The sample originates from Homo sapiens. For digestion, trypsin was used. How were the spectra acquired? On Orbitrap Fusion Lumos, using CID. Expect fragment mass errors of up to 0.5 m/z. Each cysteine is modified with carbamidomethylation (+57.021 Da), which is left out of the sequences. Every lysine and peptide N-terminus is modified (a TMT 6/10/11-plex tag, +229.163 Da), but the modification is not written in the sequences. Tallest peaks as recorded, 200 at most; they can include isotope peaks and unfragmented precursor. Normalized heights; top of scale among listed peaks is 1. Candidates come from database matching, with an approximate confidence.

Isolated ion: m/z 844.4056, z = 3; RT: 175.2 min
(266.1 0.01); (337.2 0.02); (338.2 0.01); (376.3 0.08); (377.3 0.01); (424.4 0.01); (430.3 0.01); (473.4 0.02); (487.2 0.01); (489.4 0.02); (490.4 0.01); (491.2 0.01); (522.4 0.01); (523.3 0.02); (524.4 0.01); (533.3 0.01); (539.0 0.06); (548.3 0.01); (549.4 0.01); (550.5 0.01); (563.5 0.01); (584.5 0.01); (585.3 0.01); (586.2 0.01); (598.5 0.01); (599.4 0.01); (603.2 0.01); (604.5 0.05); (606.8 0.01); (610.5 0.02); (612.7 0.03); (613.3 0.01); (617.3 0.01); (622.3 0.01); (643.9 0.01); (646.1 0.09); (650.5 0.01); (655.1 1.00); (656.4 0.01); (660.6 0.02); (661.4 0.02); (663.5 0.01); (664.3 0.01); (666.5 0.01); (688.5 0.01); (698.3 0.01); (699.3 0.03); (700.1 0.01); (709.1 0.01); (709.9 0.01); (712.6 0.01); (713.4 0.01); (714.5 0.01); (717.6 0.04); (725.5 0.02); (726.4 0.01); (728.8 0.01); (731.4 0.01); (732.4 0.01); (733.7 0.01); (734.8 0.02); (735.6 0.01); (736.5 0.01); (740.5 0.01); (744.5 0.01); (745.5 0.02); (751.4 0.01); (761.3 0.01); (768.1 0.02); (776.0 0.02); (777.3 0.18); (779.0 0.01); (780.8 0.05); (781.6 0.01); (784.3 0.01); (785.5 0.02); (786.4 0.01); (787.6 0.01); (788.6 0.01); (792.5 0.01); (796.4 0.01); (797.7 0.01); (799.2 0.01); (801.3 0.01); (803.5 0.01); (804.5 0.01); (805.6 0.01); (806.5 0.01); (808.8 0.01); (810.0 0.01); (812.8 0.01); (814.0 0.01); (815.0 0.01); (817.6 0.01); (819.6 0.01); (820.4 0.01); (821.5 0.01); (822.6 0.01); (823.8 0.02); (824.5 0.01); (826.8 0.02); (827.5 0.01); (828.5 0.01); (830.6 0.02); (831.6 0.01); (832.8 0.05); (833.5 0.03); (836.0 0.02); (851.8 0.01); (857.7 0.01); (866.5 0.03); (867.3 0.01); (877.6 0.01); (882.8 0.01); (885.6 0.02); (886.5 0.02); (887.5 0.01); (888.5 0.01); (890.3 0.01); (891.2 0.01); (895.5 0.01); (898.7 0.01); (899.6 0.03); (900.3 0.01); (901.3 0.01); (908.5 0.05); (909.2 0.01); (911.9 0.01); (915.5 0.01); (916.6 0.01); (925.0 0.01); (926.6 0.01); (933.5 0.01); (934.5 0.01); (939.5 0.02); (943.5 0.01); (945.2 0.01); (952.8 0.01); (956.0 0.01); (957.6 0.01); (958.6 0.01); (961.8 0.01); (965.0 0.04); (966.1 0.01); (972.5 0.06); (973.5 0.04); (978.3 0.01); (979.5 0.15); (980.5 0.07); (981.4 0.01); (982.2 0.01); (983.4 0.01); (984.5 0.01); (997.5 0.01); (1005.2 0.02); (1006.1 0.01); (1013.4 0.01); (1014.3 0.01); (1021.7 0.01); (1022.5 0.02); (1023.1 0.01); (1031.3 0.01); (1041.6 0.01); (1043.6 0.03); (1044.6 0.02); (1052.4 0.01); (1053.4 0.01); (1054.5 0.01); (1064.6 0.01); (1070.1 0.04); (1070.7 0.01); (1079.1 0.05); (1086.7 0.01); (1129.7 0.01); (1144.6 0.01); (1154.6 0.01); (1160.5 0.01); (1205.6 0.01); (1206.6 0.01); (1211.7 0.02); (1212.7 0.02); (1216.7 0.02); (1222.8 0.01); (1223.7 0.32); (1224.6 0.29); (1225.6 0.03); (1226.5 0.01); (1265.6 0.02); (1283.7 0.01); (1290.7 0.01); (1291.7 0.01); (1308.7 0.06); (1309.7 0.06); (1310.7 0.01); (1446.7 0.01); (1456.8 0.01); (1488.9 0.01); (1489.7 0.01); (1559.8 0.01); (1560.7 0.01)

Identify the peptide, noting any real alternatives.
MCTEDLPFPPAASCDSFK [0.99]

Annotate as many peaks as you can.
376.3 = y1; 523.3 = y2; 725.5 = y4; 885.6 = y5; 972.5 = y6; 1043.6 = y7; 1308.7 = y10; 655.1 = y10++; 777.3 = y12++; 866.5 = b5; 979.5 = b6; 1223.7 = b8; 646.1 = y10-H2O++; 604.5 = b3-H2O; 377.3 = y1 iso1; 524.4 = y2 iso1; 726.4 = y4 iso1; 867.3 = b5 iso1; 973.5 = y6 iso1; 980.5 = b6 iso1; 1044.6 = y7 iso1; 1224.6 = b8 iso1; 1309.7 = y10 iso1

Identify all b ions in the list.
b5, b6 and b8.